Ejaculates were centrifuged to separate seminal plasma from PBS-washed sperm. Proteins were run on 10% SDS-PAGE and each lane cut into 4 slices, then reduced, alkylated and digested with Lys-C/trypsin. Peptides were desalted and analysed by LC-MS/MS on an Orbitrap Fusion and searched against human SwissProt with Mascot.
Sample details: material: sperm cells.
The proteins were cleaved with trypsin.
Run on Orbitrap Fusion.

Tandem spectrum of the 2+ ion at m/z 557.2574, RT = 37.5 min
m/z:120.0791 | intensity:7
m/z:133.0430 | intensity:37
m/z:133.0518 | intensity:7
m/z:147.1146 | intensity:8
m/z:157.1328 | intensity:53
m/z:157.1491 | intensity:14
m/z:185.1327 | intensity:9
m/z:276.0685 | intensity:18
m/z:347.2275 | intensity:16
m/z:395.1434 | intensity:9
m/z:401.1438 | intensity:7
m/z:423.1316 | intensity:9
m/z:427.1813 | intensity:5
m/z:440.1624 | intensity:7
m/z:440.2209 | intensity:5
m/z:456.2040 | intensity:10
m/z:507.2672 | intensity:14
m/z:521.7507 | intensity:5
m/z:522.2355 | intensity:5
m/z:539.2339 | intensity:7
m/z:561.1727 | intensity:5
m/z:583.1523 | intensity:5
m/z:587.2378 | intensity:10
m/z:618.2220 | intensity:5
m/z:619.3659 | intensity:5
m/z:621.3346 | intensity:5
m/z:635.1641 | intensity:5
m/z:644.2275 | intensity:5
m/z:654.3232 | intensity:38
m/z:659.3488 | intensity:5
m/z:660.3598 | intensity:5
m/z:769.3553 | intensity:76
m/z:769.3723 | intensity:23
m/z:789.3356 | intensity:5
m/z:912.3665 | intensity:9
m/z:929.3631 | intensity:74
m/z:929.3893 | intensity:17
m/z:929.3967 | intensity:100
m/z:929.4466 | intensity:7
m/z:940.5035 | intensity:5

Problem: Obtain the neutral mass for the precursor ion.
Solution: It is 1112.500 Da, since (m/z − 1.00728) × 2 gives that value.

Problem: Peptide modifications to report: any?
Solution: Yes, it carries carbamidomethylation on C3 and carbamidomethylation on C6.

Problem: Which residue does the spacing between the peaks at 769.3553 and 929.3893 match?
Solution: Between the peaks lies a gap of 160.0340, matching cysteine (C) with carbamidomethylation, for which the residue mass is 160.0306.

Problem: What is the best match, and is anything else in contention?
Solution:
  ALC(+57.02)DFC(+57.02)SLK [99%]

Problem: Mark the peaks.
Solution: 769.36 y6; 157.13 a2; 654.32 y5; 133.04 immonium C(cam); 929.39 y7; 347.23 y3; 507.27 y4; 912.37 y7-NH3; 423.13 int C(+57.02)DF; 147.11 y1; 120.08 immonium F

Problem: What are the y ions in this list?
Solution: y1, y3, y4, y5, y6 and y7.

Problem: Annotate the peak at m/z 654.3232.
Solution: m/z 654.3232 is due to y5, that is, the last 5 residues (FCSLK), charge 1+.

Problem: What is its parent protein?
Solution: Acrosin-binding protein (ACRBP, G2HEW0, Pan troglodytes), residues 373 to 381 (not unique: other genes encoding it, 1).

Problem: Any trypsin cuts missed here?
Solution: None were missed.